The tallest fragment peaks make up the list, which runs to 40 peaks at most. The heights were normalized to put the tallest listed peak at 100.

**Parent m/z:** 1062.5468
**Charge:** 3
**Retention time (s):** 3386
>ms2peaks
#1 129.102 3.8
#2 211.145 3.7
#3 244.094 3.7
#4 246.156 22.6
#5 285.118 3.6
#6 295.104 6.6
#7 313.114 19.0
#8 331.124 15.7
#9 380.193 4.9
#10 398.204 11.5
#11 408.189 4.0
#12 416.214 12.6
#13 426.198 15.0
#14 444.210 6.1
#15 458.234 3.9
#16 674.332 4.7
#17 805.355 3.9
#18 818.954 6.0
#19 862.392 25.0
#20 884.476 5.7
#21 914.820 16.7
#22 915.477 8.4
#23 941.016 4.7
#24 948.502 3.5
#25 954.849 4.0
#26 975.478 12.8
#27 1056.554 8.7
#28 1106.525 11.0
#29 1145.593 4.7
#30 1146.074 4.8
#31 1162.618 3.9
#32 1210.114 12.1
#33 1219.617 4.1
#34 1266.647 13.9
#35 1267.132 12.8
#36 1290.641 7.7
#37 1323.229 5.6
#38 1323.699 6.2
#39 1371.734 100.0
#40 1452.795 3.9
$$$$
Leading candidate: EGGSIPIIEEMKRVLGADALMLGMCLPDAR - high, 99%
Monoisotopic mass: 3184.6117 Da | Precursor error: +2.2 ppm | Bond coverage: 15 of 29 | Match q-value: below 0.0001 | Species: Akkermansia muciniphila | Order not fixed by the main ion series: E1-G3, P6-I7, E10-D18, C25-L26, P27-D28, A29-R30
Peaks accounted for: y25^2+ = 1371.734, y8 = 862.392, y2 = 246.156, b4-H2O = 313.114, b4 = 331.124, b5-H2O = 426.198, y23^2+ = 1266.647, y9 = 975.478, a5 = 416.214, y22^2+ = 1210.114, y10 = 1106.525, p-H2O^3+ = 1056.554, y12 = 1290.641, b5 = 444.210, y6 = 674.332, y21^2+ = 1145.593, y11 = 1219.617, y7 = 805.355, y4 = 458.234, b22^2+ = 1162.618, b3 = 244.094, internal IP = 211.145, b18^2+ = 948.502

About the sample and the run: This one is from Akkermansia muciniphila ATCC BAA-835. Sample details: strain: MucT (ATCC BAA-835); material: cells; medium: basal medium; treatment: vehicle control; time: 21 h. Enzyme: trypsin. Acquired on Orbitrap Exploris 480 with HCD.